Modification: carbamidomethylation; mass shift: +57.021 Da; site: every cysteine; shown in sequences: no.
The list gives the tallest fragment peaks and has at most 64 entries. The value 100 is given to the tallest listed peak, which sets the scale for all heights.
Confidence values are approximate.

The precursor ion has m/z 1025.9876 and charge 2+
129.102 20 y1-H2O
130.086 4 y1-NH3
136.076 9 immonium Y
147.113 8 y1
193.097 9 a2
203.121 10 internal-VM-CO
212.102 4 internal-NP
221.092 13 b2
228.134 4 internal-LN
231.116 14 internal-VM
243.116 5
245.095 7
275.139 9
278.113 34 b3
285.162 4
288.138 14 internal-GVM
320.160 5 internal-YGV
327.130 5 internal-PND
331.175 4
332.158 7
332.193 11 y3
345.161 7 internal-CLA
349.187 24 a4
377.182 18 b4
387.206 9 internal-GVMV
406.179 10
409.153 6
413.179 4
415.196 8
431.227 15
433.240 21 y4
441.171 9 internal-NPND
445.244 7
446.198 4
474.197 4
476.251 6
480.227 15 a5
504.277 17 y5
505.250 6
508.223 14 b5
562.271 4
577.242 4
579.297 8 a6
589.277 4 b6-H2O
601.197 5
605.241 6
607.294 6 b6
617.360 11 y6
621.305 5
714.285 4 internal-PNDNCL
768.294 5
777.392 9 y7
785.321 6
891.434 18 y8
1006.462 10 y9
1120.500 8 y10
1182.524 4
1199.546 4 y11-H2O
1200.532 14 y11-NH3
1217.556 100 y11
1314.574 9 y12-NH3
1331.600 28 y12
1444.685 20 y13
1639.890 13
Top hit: GYGVMVLNPNDNCLATGQK
Confidence in the match: very high
Monoisotopic mass: 2049.9612 Da
Backbone bonds with an ion: 16 of 18
Observed mass: 2049.961 Da

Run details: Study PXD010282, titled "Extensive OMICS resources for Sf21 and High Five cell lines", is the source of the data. Species listed for the study: Spodoptera frugiperda and Trichoplusia ni. Experimental condition: strain: Sf21; material: cells; extract: tryptic peptides, high pH reversed-phase prefractionated; method: MaxQuant Andromeda peak list, HCD FTMS. enzyme=trypsin. Note that fragments of known charge are reported as if singly charged.